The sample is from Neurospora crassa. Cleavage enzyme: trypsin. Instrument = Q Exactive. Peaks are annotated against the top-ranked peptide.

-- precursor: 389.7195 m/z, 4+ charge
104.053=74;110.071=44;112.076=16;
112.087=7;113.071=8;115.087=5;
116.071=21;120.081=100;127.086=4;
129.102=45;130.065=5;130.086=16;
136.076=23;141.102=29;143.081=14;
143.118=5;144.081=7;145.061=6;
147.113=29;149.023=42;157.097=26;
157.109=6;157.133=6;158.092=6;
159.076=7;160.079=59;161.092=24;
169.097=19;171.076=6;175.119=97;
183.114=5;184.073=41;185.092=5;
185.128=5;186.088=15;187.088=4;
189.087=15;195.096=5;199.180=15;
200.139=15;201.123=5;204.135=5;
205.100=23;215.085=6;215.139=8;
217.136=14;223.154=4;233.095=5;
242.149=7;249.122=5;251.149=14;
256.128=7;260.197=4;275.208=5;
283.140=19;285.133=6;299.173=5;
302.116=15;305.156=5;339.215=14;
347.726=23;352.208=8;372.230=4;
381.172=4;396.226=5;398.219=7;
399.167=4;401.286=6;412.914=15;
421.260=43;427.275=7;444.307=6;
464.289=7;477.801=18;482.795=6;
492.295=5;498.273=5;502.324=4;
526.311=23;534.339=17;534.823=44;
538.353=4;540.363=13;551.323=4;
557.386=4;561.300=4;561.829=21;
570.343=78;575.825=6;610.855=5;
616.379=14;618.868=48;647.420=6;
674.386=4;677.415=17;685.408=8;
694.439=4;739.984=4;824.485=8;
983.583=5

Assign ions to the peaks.
104.05 = imm M, 110.07 = imm H, 112.09 = imm R-NH3, 120.08 = imm F, 141.10 = internal PA-CO, 157.10 = internal SP-CO, 157.11 = y1-H2O, 158.09 = y1-NH3, 161.09 = internal TS-CO, 169.10 = internal PA, 171.08 = internal TS-H2O, 175.12 = y1, 185.09 = internal SP, 186.09 = internal AN, 189.09 = internal TS, 205.10 = a2, 215.09 = b2-H2O, 223.15 = internal HI-CO, 233.10 = b2, 251.15 = internal HI, 256.13 = internal SPA, 283.14 = internal PAN, 285.13 = internal FH, 299.17 = internal ANL, 302.12 = b3-H2O, 339.22 = y5-NH3²⁺, 347.73 = y5²⁺, 396.23 = internal PANL, 398.22 = internal LFH, 399.17 = b4-H2O, 412.91 = y10³⁺, 421.26 = y6²⁺, 427.28 = y3-NH3, 444.31 = y3, 477.80 = y7²⁺, 526.31 = y8-NH3²⁺, 534.82 = y8²⁺, 540.36 = y4-NH3, 557.39 = y4, 561.83 = y9-NH3²⁺, 570.34 = y9²⁺, 618.87 = y10²⁺, 677.42 = y5-NH3, 694.44 = y5, 824.49 = y6-NH3

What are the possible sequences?
MTSPANLFHILRR (0.99)